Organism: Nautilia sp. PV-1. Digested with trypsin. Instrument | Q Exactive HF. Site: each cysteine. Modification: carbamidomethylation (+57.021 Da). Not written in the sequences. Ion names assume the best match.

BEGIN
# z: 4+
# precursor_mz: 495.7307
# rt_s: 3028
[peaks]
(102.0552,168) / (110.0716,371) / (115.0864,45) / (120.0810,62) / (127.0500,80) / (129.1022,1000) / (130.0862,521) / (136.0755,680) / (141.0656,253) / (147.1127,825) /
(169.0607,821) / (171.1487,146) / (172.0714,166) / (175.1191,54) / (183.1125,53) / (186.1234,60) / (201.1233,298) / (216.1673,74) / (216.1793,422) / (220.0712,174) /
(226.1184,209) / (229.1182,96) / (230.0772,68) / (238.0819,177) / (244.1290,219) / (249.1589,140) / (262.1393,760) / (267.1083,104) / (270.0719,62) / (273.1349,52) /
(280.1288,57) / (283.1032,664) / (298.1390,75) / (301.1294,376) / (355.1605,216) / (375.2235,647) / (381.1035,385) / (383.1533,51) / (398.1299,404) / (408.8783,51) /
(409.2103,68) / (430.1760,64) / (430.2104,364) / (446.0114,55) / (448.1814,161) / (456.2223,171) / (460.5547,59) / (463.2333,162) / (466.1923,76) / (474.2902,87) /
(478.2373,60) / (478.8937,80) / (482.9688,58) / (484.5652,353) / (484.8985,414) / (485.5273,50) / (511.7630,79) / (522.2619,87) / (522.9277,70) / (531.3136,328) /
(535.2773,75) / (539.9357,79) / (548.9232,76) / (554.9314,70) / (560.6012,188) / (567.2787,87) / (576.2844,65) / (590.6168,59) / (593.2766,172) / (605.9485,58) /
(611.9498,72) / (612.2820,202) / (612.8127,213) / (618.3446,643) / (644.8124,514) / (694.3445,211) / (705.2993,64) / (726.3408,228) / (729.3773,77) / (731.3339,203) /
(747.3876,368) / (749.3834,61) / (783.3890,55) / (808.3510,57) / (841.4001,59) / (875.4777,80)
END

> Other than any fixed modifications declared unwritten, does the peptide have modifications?
Yes, as follows: oxidation on M9.

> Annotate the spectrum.
147.1127	y1
262.1393	y2
375.2235	y3
474.2902	y4
531.3136	y5
618.3446	y6
747.3876	y7
875.4777	y8
511.7630	y9^2
576.2844	y10^2
644.8124	y11^2
430.2104	y11^3
726.3408	y12^2
484.5652	y12^3
522.2619	y13^3
560.6012	y14^3
129.1022	y1-H2O
130.0862	y1-NH3
244.1290	y2-H2O
729.3773	y7-H2O
567.2787	y10-H2O^2
612.8127	y11-CH4SO^2
694.3445	y12-CH4SO^2
169.0607	b2-H2O
283.1032	b3-H2O
398.1299	b4-H2O
102.0552	a1
172.0714	int(GN)
201.1233	int(DL-CO)
229.1182	int(DL)
230.0772	int(ND)
267.1083	int(HE)
273.1349	int(YH-CO)
301.1294	int(YH)
110.0716	immonium H
136.0755	immonium Y
484.8985	y12^3 13C

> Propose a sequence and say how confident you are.
EGNDLYHEM[+15.9949]KESGVLDK, probability 99%